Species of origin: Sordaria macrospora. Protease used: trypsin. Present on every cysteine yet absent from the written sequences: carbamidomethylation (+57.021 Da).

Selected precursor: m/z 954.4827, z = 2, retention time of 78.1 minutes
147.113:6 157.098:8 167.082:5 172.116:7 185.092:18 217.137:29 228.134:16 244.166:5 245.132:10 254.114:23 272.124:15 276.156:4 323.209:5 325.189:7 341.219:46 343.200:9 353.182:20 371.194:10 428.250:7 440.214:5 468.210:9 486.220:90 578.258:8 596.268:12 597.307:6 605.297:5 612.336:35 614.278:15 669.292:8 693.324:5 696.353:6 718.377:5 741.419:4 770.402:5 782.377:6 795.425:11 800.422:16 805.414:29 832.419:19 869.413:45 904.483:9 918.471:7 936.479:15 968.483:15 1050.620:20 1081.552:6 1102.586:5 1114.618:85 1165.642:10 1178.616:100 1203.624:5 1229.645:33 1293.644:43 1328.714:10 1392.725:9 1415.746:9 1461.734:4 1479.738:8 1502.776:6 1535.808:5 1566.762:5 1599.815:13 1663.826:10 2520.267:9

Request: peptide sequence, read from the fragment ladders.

The precursor has m/z 954.4827 and charge 2+, which gives a neutral mass of 1906.951 Da.

Series: y; read from: C-terminus; start: water plus a proton (19.018):
y1 147.113: +128.095 = K
y2 276.156: +129.043 = E
y(n) 669.292: +393.136 = unidentified residues
y(n) 782.377: +113.085 = L/I
y(n) 869.413: +87.036 = S
y(n) 968.483: +99.070 = V
y(n) 1081.552: +113.069 = L/I
y(n) 1178.616: +97.064 = P
y(n) 1293.644: +115.028 = D
y(n) 1392.725: +99.081 = V
y(n) 1479.738: +87.013 = S
y(n) 1566.762: +87.024 = S
y(n) 1663.826: +97.064 = P
Gap from the last y ion to MH+: 244.13 = a gap (could be F + P, or L/I + M, in either order)

Combined: (244.13 Da)PSSVDPLVSL(393.136 Da)EK. These steps give only the mass of each gap. L is written for L/I.

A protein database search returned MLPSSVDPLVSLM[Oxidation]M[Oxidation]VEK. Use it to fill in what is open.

- ML: calculated 244.125, observed 244.13
- M[Oxidation]M[Oxidation]V: calculated 393.139, observed 393.136
Total: 1906.945 Da calculated, 1906.951 Da from the precursor.

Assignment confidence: 99%
Ions assigned: {"147.113": "y1", "217.137": "a2", "245.132": "b2", "254.114": "internal PSS-H2O", "272.124": "internal PSS", "276.156": "y2", "371.194": "internal PSSV", "486.220": "internal PSSVD", "597.307": "b6-H2O", "605.297": "y5-CH4SO", "669.292": "y5", "718.377": "y6-CH4SO", "782.377": "y6", "800.422": "y15-CH4SO++", "805.414": "y7-CH4SO", "832.419": "y15++", "869.413": "y7", "904.483": "y8-CH4SO", "968.483": "y8", "1081.552": "y9", "1114.618": "y10-CH4SO", "1178.616": "y10", "1229.645": "y11-CH4SO", "1293.644": "y11", "1328.714": "y12-CH4SO", "1392.725": "y12", "1415.746": "y13-CH4SO", "1461.734": "y13-H2O", "1479.738": "y13", "1502.776": "y14-CH4SO", "1566.762": "y14", "1663.826": "y15"}